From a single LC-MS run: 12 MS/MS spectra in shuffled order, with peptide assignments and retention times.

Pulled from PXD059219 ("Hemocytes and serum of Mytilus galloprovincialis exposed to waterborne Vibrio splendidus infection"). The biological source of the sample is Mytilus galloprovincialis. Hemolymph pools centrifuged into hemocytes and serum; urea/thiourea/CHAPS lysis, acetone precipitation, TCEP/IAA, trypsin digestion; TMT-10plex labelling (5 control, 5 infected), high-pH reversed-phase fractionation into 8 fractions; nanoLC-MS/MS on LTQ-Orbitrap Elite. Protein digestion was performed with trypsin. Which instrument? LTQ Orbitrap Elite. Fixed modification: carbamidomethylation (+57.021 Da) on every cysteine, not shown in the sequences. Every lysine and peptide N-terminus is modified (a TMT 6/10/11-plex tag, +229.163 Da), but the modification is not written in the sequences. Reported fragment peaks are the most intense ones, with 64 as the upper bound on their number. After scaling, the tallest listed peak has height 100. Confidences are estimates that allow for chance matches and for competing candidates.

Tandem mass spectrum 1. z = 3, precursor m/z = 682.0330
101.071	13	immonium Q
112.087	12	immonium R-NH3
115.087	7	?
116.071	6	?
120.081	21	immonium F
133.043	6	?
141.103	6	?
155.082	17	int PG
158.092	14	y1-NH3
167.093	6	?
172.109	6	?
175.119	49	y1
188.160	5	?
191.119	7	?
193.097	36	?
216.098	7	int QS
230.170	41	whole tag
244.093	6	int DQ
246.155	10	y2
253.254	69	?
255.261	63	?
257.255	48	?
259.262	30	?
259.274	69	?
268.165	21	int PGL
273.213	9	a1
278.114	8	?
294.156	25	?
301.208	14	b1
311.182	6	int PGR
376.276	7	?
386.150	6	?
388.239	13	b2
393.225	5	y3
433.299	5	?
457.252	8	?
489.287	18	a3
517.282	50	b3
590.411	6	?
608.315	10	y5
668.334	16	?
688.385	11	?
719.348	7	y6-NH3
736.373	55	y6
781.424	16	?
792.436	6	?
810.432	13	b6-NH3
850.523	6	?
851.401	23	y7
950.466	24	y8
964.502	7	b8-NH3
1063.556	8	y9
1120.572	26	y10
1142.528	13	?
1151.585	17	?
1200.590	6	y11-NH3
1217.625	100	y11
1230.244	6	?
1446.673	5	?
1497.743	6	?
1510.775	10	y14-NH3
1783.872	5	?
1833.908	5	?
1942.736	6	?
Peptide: ASEPGRPGLVDQSQFAR, 99%
Recorded at 77.7 min

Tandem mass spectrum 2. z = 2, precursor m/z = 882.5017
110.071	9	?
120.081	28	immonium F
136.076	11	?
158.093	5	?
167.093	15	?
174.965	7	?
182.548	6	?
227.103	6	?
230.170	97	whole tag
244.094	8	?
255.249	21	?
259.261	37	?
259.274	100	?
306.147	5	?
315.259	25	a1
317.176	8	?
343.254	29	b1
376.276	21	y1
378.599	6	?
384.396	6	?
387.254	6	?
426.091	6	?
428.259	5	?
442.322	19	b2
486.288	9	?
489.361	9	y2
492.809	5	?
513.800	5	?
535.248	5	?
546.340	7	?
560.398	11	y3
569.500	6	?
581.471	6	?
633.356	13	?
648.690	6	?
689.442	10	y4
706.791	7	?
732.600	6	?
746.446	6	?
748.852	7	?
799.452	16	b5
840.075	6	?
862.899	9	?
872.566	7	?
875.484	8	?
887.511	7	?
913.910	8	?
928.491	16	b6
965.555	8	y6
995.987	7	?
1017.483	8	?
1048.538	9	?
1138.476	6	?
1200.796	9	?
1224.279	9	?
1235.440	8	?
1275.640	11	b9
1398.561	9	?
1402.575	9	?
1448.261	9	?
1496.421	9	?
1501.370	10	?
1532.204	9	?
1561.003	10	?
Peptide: LVNQDEFEALK, 99%
Recorded at 136.6 min

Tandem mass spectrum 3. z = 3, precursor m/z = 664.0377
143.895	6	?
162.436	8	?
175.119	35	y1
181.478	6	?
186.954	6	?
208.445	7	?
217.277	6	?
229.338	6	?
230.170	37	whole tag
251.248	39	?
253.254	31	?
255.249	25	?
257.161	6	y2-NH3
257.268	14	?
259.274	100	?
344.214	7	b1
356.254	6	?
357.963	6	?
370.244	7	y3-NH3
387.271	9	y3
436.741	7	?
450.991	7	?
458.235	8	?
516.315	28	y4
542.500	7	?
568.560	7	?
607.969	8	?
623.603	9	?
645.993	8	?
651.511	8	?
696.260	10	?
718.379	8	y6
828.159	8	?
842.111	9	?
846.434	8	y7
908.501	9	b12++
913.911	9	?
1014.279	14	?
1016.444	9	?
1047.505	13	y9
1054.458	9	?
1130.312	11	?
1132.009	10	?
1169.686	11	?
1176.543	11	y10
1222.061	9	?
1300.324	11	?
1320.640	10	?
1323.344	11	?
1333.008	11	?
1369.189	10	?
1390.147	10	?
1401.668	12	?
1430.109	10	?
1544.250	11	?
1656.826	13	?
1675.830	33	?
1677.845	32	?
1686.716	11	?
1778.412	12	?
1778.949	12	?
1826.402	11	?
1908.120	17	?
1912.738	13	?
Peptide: NKLESNQSDEIVR, 99%
Recorded at 69.3 min

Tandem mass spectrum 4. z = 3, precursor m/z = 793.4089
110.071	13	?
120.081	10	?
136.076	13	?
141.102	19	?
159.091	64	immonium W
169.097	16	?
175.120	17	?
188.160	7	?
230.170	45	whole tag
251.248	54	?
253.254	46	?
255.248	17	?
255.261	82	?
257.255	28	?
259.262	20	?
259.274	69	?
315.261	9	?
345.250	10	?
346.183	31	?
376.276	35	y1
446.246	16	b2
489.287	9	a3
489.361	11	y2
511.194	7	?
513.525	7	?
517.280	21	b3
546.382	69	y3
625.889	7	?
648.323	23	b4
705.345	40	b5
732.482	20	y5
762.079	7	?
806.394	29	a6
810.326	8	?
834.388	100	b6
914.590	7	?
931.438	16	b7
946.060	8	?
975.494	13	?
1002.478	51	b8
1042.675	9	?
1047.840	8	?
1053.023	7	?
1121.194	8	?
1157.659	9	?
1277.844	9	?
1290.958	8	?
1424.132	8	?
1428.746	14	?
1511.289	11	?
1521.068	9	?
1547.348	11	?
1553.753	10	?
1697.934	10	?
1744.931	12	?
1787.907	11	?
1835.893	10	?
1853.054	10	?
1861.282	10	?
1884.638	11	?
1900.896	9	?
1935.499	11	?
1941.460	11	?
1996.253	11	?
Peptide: ESAMGEPAWEGSGQSVGLK, 99%
Recorded at 122.9 min

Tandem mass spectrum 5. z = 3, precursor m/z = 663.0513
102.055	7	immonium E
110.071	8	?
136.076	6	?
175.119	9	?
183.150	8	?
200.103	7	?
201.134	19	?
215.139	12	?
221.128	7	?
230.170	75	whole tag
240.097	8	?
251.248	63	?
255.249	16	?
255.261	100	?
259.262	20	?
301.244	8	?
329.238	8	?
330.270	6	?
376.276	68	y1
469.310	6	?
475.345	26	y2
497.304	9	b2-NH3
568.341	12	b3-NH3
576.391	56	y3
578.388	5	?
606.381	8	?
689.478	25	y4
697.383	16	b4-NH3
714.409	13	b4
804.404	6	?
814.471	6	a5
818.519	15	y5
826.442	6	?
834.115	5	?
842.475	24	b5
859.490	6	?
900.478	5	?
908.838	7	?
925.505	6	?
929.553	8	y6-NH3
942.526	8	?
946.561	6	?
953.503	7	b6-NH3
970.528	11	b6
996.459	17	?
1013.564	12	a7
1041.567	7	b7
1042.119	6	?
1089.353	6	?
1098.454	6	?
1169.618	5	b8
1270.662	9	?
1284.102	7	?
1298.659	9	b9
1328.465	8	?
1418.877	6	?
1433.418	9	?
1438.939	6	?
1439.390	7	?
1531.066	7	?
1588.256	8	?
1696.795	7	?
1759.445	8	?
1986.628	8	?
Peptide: RQAEQQAQELTVK, 99%
Recorded at 70.8 min

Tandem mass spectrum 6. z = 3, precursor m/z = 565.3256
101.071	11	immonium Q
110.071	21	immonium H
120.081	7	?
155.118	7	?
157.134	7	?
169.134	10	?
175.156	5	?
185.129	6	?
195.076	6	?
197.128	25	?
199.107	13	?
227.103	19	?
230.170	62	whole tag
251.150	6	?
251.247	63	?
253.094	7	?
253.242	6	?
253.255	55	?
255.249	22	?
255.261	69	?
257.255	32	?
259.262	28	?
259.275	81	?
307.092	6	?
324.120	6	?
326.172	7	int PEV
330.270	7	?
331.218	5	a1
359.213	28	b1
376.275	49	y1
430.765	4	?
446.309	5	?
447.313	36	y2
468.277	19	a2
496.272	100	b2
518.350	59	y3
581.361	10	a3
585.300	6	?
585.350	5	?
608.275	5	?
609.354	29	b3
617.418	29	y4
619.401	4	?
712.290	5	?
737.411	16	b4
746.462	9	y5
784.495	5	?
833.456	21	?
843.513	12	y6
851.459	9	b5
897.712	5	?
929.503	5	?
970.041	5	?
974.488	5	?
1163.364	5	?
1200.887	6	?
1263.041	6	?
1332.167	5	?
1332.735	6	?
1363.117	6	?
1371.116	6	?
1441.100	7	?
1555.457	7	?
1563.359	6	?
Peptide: EHLQNPEVAAK, 99%
Recorded at 63.3 min

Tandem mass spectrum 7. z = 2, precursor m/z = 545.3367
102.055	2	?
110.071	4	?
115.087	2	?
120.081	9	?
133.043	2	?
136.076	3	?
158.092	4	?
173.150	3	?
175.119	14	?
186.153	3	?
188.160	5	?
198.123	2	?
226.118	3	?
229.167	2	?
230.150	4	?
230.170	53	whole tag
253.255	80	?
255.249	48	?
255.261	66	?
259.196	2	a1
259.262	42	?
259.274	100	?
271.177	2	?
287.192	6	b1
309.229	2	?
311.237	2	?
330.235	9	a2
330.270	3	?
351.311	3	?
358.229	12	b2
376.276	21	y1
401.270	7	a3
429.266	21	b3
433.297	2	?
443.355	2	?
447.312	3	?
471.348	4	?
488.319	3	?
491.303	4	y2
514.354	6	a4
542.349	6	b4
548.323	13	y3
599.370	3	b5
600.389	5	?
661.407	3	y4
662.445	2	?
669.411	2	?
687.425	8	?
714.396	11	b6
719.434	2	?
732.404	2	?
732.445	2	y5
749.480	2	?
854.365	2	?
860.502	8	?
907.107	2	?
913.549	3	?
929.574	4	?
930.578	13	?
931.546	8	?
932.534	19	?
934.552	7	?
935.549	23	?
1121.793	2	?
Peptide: GAAIGDK, 99%
Recorded at 59.0 min

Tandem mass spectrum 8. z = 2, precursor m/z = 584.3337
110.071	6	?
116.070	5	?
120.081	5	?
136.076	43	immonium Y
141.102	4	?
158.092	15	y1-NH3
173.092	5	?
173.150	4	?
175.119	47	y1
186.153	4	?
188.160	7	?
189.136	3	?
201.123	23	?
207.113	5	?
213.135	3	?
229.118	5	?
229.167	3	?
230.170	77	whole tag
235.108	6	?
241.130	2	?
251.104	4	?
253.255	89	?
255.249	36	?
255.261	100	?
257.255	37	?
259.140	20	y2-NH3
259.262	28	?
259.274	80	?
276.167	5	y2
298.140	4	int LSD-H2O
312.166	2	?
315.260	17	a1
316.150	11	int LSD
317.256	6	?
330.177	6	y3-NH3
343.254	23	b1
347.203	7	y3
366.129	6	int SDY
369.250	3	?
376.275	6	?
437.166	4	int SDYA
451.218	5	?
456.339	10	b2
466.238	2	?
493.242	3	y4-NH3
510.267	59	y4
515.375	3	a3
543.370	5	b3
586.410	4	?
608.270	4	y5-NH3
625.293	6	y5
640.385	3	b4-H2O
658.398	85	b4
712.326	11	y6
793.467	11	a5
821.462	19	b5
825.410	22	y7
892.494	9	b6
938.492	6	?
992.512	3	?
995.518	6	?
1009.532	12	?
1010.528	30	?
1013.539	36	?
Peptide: ILSDYATR, 99%
Recorded at 94.3 min

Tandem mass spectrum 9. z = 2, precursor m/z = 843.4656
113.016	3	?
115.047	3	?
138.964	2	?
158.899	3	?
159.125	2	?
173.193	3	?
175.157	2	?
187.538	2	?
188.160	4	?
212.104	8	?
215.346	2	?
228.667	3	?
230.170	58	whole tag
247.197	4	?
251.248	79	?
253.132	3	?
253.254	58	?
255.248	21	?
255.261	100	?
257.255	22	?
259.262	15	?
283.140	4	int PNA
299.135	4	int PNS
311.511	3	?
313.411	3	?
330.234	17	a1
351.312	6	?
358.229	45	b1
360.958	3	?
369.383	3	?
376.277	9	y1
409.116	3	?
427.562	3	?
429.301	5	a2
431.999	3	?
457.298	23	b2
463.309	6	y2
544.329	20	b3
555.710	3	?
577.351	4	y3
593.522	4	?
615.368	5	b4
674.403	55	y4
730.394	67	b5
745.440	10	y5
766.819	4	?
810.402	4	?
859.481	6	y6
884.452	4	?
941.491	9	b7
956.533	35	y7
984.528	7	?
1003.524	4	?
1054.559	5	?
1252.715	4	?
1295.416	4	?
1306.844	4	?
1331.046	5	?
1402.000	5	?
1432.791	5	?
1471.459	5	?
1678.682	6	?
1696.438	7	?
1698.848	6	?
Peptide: QVSADPNAPNSK, 99%
Recorded at 60.7 min

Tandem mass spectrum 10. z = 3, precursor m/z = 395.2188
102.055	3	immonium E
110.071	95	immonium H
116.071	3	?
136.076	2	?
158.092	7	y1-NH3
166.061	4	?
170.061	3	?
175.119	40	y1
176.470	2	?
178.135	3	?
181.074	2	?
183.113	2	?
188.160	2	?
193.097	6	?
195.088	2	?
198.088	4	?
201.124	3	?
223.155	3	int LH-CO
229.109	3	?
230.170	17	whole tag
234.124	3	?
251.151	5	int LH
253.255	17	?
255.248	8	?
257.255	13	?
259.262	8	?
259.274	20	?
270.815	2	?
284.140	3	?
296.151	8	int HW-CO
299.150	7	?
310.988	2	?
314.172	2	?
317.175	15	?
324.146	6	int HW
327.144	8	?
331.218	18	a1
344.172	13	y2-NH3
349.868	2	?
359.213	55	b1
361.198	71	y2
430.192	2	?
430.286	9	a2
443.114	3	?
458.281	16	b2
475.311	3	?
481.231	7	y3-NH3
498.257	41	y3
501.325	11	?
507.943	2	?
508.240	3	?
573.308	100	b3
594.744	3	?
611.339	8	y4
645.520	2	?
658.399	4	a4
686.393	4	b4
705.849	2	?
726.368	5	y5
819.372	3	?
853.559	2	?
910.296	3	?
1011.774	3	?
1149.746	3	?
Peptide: EVDLHWR, 99%
Recorded at 87.2 min

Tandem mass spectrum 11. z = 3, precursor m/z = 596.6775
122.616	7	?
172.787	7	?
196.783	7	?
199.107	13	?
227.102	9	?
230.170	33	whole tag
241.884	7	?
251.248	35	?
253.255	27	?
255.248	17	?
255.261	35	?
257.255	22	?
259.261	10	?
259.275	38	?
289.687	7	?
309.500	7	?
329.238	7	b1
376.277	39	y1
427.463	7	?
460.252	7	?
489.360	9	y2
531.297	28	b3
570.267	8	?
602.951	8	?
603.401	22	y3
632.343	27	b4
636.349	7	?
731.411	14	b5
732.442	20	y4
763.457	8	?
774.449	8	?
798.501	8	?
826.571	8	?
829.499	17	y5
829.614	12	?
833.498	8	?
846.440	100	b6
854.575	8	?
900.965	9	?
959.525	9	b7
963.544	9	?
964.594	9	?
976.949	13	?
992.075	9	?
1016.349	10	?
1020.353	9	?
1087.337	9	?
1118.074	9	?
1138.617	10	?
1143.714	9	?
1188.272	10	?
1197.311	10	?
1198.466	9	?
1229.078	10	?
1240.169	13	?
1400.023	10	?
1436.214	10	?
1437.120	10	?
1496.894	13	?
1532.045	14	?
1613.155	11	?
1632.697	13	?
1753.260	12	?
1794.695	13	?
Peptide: VSDTVDIPENIK, 99%
Recorded at 120.6 min

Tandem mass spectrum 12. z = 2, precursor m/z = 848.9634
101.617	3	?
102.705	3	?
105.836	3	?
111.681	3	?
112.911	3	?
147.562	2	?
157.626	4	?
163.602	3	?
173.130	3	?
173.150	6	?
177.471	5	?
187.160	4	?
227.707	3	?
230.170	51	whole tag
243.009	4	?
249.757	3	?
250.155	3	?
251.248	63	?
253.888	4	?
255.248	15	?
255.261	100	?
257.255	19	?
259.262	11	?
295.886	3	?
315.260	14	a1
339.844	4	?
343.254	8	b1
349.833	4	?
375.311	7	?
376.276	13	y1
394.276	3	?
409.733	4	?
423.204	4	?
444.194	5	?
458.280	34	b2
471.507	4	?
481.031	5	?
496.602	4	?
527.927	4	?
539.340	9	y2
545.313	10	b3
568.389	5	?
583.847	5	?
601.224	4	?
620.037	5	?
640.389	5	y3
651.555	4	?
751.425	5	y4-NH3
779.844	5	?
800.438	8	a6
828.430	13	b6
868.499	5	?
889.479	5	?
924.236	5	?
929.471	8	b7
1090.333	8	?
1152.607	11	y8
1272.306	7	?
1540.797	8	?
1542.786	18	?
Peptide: LDSPGETQTYK, 99%
Recorded at 86.5 min